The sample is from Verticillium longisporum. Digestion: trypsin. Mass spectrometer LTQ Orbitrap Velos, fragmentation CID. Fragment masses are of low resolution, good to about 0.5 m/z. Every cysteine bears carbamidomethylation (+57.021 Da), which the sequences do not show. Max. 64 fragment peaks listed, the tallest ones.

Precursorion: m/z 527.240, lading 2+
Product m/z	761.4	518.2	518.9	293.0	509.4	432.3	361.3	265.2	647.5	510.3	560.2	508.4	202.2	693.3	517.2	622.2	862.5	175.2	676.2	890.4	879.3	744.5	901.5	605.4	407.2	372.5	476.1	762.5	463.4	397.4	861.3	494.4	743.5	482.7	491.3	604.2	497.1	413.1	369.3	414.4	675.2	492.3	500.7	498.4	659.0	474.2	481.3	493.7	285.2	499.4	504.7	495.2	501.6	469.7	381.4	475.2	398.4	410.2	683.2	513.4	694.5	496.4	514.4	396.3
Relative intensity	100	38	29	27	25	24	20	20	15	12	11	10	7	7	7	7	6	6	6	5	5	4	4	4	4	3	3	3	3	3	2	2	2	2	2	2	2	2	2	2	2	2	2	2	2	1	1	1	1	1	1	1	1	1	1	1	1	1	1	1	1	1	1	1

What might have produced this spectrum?
YENSQAWR, 0.99

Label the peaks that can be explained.
m/z 175.2: y1
m/z 361.3: y2
m/z 432.3: y3
m/z 560.2: y4
m/z 647.5: y5
m/z 761.4: y6
m/z 890.4: y7
m/z 293.0: b2
m/z 407.2: b3
m/z 622.2: b5
m/z 693.3: b6
m/z 879.3: b7
m/z 743.5: y6-H2O
m/z 476.1: b4-H2O
m/z 604.2: b5-H2O
m/z 676.2: b6-NH3
m/z 861.3: b7-H2O
m/z 862.5: b7-NH3
m/z 265.2: a2
m/z 518.2: precursor-H2O²⁺
m/z 694.5: b6+i
m/z 762.5: y6+i

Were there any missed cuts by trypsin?
Count: 0.

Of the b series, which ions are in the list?
b2, b3, b5, b6 and b7.

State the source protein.
Uncharacterized protein (BN1723_000316, A0A0G4LEN0), residues 143 to 150; number of other genes with the same peptide: 2.